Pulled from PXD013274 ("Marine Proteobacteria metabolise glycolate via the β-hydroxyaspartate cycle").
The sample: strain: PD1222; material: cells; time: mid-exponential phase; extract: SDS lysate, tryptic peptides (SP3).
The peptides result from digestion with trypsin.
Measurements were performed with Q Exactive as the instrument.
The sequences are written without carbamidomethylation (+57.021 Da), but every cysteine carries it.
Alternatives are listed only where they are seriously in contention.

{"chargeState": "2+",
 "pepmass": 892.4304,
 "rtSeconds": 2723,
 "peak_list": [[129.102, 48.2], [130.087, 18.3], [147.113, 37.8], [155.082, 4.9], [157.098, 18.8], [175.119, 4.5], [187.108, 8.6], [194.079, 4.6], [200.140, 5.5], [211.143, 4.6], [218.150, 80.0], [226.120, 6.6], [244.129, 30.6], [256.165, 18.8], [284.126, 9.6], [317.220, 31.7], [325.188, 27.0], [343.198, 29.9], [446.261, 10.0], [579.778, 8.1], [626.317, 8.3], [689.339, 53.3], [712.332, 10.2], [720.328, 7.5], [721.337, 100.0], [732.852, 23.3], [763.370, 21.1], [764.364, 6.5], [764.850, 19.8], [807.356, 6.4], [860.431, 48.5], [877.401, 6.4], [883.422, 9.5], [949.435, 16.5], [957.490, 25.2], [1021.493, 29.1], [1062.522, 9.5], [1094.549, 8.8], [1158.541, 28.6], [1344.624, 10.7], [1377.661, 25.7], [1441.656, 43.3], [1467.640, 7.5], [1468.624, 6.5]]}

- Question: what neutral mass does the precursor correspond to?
  M = (m/z − 1.00728) × 2 = 1782.846 Da.

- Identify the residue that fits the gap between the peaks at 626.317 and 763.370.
  With a residue mass of 137.059, histidine (H) matches the gap of 137.053.

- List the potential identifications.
  VGVSPGEHGEIM[+15.9949]EEVAK (secure, 99%)

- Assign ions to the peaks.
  [(147.113, "y1"), (218.150, "y2"), (317.220, "y3"), (446.261, "y4"), (1021.493, "y9"), (1158.541, "y10"), (579.778, "y10^2+"), (1344.624, "y12"), (1441.656, "y13"), (721.337, "y13^2+"), (764.850, "y14^2+"), (157.098, "b2"), (256.165, "b3"), (343.198, "b4"), (626.317, "b7"), (763.370, "b8"), (949.435, "b10"), (1062.522, "b11"), (1467.640, "b14"), (130.087, "y1-NH3"), (200.140, "y2-H2O"), (957.490, "y9-CH4SO"), (1094.549, "y10-CH4SO"), (1377.661, "y13-CH4SO"), (689.339, "y13-CH4SO^2+"), (712.332, "y13-H2O^2+"), (732.852, "y14-CH4SO^2+"), (325.188, "b4-H2O"), (129.102, "a2"), (860.431, "precursor-CH4SO^2+"), (883.422, "precursor-H2O^2+"), (155.082, "PG internal"), (187.108, "VS internal"), (226.120, "GVS-H2O internal"), (244.129, "GVS internal"), (284.126, "PGE internal")]